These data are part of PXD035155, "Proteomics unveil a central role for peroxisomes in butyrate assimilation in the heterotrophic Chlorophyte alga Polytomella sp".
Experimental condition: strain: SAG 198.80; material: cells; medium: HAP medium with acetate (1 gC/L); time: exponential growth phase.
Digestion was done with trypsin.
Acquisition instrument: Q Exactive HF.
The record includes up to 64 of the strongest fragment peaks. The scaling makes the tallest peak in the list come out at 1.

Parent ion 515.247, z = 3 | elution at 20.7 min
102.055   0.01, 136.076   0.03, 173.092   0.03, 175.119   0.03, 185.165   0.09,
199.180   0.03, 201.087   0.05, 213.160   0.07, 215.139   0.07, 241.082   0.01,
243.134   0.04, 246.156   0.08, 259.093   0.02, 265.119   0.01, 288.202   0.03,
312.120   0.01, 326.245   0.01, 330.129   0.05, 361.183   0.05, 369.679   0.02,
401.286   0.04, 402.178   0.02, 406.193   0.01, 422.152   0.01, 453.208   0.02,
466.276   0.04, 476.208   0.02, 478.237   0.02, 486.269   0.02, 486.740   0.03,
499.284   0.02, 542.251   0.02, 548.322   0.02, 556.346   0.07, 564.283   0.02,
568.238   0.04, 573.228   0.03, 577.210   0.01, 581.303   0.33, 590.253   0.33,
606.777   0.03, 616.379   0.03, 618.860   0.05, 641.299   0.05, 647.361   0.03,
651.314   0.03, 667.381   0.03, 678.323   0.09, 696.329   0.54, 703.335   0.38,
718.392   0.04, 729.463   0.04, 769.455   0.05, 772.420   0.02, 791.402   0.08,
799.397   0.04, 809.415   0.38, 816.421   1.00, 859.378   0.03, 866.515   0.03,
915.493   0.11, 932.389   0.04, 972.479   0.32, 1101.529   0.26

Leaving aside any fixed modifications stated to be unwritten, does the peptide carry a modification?
Yes. To be listed: deamidation on N8.

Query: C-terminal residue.
That is lysine (K).

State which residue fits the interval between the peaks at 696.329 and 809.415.
The gap is 113.086, which matches leucine or isoleucine (L/I), residue mass 113.084.

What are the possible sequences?
LEAEEYLN[+0.9840]DRYK
Chance of being right: 0.99

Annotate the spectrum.
466.276 = y3, 581.303 = y4, 696.329 = y5, 809.415 = y6, 972.479 = y7, 486.740 = y7^2+, 1101.529 = y8, 243.134 = b2, 564.283 = y4-NH3, 678.323 = y5-H2O, 791.402 = y6-H2O, 606.777 = y9-H2O^2+, 215.139 = a2, 173.092 = internal-EA-CO, 201.087 = internal-EA, 241.082 = internal-EE-H2O, 259.093 = internal-EE, 312.120 = internal-EAE-H2O, 330.129 = internal-EAE, 102.055 = Imm-E, 136.076 = Imm-Y